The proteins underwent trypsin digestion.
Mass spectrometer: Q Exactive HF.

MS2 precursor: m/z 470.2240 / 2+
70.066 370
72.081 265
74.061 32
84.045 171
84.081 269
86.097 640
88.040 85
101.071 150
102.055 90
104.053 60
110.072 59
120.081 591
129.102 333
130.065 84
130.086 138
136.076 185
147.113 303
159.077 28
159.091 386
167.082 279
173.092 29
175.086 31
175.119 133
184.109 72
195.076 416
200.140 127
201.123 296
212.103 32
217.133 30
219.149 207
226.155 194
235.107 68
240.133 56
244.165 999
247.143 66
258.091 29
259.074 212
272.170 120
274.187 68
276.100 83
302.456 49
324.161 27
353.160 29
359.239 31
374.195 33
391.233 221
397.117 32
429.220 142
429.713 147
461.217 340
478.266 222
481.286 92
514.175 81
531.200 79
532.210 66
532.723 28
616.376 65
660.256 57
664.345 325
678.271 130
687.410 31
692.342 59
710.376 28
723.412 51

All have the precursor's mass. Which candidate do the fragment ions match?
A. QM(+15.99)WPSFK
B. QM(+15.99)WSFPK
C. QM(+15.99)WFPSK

B, sequence QM(+15.99)WSFPK. Totals of matched b and y ions: 4 for A, 6 for B and 4 for C.

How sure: 99%
Ions assigned:
m/z 147.11: y1 +K
m/z 244.17: y2 +P
m/z 391.23: y3 +F
m/z 478.27: y4 +S
m/z 664.35: y5 +W
m/z 276.10: b2 +QM(+15.99)
m/z 129.10: y1-H2O
m/z 130.09: y1-NH3
m/z 226.16: y2-H2O
m/z 324.16: y5-NH3^2
m/z 212.10: b2-CH4SO
m/z 258.09: b2-H2O
m/z 259.07: b2-NH3
m/z 531.20: b4-H2O
m/z 678.27: b5-H2O
m/z 101.07: a1
m/z 461.22: prec-H2O^2
m/z 235.11: int(SF)
m/z 70.07: P immonium
m/z 84.05: Q-NH3 immonium
m/z 84.08: K-NH3 immonium
m/z 104.05: M immonium
m/z 120.08: F immonium
m/z 159.09: W immonium